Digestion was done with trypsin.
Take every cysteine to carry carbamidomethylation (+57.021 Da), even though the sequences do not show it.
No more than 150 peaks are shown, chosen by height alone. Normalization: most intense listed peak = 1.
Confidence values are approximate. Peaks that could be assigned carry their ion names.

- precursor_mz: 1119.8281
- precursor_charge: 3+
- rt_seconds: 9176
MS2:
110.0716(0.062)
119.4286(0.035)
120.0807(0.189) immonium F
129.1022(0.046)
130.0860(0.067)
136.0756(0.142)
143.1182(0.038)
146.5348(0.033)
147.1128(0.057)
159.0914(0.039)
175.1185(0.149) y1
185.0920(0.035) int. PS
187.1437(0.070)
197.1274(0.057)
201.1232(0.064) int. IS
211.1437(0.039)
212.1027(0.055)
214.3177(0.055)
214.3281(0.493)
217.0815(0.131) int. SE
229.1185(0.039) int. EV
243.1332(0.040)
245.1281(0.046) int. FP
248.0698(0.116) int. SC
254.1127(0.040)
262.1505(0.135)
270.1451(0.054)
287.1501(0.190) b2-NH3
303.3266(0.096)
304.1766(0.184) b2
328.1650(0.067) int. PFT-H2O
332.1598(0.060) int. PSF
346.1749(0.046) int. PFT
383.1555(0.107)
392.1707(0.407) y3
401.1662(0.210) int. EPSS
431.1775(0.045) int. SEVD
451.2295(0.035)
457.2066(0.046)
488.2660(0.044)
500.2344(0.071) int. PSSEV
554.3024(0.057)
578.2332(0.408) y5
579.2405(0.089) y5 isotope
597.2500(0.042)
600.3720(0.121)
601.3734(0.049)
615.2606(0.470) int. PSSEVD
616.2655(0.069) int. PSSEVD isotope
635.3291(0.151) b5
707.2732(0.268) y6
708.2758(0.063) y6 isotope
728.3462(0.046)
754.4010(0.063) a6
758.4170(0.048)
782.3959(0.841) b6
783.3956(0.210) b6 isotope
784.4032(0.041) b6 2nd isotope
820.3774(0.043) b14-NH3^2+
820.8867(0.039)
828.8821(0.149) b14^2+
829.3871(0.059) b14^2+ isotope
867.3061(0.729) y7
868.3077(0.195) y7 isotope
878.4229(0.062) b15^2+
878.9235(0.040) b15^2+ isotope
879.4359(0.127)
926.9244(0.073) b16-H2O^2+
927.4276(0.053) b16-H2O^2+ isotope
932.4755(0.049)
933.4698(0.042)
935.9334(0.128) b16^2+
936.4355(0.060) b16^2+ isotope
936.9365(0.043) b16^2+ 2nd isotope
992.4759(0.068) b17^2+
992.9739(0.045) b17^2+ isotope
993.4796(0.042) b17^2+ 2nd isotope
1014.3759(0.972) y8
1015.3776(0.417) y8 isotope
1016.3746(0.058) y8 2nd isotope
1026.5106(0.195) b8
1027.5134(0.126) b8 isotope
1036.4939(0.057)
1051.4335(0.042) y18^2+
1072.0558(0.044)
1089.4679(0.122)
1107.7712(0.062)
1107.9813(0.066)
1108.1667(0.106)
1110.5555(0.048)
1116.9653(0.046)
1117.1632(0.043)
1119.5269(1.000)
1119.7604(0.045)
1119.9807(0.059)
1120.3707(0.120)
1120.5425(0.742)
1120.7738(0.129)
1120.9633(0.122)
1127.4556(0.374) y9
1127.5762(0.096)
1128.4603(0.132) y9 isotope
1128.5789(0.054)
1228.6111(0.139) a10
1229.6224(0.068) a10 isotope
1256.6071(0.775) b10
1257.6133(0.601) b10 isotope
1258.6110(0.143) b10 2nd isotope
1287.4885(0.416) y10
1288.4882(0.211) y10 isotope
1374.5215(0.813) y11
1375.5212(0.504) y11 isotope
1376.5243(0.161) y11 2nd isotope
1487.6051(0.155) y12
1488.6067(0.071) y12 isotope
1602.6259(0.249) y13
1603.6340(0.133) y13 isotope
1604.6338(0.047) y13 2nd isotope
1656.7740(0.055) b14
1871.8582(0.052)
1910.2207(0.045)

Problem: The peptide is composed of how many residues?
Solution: It has 28 residues.

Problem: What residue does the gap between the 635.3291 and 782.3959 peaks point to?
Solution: The difference is 147.0668, which corresponds to phenylalanine (F), residue mass 147.0684.

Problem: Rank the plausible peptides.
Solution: FRPSFFPFTEPSSEVDISCIFCEGEGCR
Match confidence: 85%
Other contenders: something unlisted [15%]

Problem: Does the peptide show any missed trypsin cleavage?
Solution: None were missed.

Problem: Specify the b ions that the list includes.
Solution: b2, b5, b6, b8, b10, b14, b15, b16 and b17.

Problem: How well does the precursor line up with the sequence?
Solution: The theoretical m/z is 1119.8265, which gives an error of +1.4 ppm.